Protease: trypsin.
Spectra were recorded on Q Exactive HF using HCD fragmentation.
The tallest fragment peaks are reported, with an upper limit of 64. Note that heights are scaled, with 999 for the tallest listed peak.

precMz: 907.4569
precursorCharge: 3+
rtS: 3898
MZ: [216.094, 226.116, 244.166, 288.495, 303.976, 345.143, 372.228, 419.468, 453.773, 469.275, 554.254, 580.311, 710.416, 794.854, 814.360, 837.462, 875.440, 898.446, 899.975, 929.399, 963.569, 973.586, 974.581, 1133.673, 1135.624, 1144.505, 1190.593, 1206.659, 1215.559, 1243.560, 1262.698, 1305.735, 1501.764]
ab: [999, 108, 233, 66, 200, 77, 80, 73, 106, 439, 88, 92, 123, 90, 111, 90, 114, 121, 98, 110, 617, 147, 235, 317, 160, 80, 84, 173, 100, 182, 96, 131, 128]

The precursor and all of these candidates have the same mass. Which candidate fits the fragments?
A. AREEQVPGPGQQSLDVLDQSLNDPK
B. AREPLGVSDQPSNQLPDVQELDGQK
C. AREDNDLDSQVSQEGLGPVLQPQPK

C. Matched b and y ions stand at 1 for A, 1 for B and 12 for C.

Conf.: 99%
Marked peaks: y(2) at 244.166, int(SQE) at 345.143, y(3) at 372.228, y(8)++ at 453.773, y(4) at 469.275, y(5)-NH3 at 580.311, y(6) at 710.416, b(7) at 814.360, b(8) at 929.399, y(9) at 963.569, y(11) at 1133.673, b(10) at 1144.505, a(11) at 1215.559, b(11) at 1243.560, y(12) at 1262.698